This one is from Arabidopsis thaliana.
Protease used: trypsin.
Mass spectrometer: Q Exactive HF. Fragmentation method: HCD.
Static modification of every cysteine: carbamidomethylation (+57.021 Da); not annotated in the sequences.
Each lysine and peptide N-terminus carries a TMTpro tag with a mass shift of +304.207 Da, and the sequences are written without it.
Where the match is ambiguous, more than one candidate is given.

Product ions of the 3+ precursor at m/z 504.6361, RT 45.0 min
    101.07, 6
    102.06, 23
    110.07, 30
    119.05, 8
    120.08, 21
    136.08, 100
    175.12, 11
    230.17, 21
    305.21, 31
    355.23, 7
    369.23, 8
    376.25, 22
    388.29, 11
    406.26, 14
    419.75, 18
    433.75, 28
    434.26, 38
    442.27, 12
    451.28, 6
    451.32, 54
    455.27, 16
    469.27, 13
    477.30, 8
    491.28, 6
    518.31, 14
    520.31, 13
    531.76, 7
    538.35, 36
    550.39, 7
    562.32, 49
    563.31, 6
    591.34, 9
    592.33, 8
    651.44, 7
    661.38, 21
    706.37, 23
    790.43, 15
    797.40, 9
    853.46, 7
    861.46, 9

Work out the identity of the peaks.
y1 451.32
y2 538.35
y3 651.44
b1 434.26
b2 562.32
b3 661.38
b4 790.43
b5 861.46
a1 406.26
imm. Q 101.07
imm. E 102.06
tag ion 305.21

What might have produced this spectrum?
- EQVEALSK: near certain, 99%

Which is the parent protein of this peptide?
Citrate synthase 4, mitochondrial (CSY4, P20115), residues 140 to 147; number of other genes with the same peptide: 2.

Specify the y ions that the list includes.
y1, y2 and y3.

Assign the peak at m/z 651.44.
You are looking at y3 at m/z 651.44, which corresponds to the last 3 residues (LSK), charge 1+.